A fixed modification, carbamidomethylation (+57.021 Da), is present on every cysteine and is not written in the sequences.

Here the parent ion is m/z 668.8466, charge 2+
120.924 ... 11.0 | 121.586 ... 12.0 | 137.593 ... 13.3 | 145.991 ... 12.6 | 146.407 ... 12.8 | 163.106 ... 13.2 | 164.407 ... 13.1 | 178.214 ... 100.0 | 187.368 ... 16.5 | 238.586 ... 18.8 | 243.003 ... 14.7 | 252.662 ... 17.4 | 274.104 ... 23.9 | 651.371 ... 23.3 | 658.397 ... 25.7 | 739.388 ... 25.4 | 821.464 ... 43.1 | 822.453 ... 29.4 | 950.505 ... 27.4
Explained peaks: 658.40 (y4) | 821.46 (y5) | 950.51 (y6) | 274.10 (b3)
Top hit: ASDLEYK(gg)IQR
Certainty: 0.90
Elemental formula: C57H93N17O20
Monoisotopic mass: 1335.6783 Da
Matched intensity: 26%
Bond coverage: 4 of 9
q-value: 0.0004
Protein's organism: Homo sapiens

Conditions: Sample source (organism): Homo sapiens. Proteins were proteolysed with trypsin. The fragmentation method was HCD, and the measurements were made on Orbitrap Fusion Lumos.